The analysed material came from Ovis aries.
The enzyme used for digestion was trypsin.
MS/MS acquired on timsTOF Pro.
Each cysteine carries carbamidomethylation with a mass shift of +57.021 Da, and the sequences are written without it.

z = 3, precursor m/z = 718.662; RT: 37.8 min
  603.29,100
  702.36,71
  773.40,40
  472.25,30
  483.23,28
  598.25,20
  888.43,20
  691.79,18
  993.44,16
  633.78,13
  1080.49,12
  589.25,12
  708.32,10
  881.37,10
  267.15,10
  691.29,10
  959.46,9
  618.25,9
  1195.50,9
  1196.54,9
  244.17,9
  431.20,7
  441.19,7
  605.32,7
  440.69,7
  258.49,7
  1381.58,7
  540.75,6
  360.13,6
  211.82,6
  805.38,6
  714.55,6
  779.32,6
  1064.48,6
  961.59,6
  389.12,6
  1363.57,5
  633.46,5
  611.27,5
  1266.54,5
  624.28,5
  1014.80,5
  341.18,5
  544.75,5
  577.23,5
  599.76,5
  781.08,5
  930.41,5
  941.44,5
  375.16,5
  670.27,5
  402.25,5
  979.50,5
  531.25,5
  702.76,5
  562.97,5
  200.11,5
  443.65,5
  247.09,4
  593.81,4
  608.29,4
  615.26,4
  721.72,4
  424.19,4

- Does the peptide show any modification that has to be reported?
  Yes; deamidation on N10.

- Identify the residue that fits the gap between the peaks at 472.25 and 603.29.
  Subtraction gives 131.04, which matches the residue mass of methionine (M) (131.04).

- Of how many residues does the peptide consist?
  19 residues long.

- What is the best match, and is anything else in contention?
  FFEHFGDLSN[Deamidated]ADAVMNNPK
Certainty: 98%

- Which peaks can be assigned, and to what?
  - y2, 244.17
- a2, 267.15
- y3-NH3, 341.18
- b3, 424.19
- b7^2, 440.69
- y4, 472.25
- b9^2, 540.75
- b10-H2O^2, 589.25
- b10^2, 598.25
- y5, 603.29
- b11^2, 633.78
- b12^2, 691.29
- y6, 702.36
- b5, 708.32
- y7, 773.40
- y8, 888.43
- y17^2, 930.41
- y9, 959.46
- b8, 993.44
- b9, 1080.49
- b10, 1195.50
- b11, 1266.54
- b12-H2O, 1363.57
- b12, 1381.58

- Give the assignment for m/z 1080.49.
  Identity of m/z 1080.49: b9 - the first 9 residues (FFEHFGDLS), charge 1+.

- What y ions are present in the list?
  y2, y4, y5, y6, y7, y8, y9 and y17.

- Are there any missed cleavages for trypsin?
  Zero missed sites.

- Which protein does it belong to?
  Hemoglobin subunit beta (HBB, P02075), residues 40 to 58 (not unique: other genes encoding it, 1).